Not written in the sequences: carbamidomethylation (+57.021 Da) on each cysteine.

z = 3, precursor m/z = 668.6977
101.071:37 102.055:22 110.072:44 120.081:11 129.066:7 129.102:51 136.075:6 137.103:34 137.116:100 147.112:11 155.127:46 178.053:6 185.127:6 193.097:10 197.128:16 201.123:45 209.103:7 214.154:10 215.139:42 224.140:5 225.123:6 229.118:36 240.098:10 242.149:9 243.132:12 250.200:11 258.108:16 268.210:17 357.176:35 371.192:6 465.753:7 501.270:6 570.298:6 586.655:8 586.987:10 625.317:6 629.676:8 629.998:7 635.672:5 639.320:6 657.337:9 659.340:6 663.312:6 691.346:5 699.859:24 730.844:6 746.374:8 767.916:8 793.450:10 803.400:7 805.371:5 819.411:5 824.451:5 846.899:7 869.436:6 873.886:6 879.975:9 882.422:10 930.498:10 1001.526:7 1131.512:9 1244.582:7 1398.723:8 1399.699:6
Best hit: VEQLK[+8.0142]PYHAHK[+8.0142]EEMIK[+8.0142], near certain
Elemental formula: C71[13C]18H142N18[15N]6O25S
Calculated mass: 2003.0725 Da
Intensity explained: 56%
Cleavages seen: 11 of 15
Protein: Cytokine-like nuclear factor N-PAC (GLYR1, Q49A26)
Measured neutral mass: 2003.071 Da
Order not fixed by the main ion series: P6-H8, E12-M14
Ion assignments: 101.071 is Q immonium, 102.055 is E immonium, 110.072 is H immonium, 136.075 is Y immonium, 137.116 is y1-H2O, 155.127 is y1, 201.123 is a2, 229.118 is b2, 250.200 is y2-H2O, 268.210 is y2, 357.176 is b3, 371.192 is int. EQL, 465.753 is y7++, 501.270 is y8++, 635.672 is y15+++, 639.320 is y5-H2O, 657.337 is y5, 691.346 is y11-NH3++, 699.859 is y11++, 767.916 is y12++, 793.450 is y6, 824.451 is y13++, 879.975 is y14-NH3++, 930.498 is y7, 1001.526 is y8, 1398.723 is y11

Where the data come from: The material is from Homo sapiens. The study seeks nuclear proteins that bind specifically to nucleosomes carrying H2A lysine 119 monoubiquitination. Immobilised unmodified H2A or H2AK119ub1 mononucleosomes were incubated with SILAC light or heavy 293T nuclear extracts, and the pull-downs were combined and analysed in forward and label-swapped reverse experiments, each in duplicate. Sample conditions: strain: HEK293T; material: nuclear extract pull-down; extract: mononucleosome pull-down, in-gel digest; bait: H2AK119ub1 mononucleosome and unmodified H2A mononucleosome mixed. Cleavage enzyme: trypsin. Which instrument and fragmentation? Q Exactive and HCD.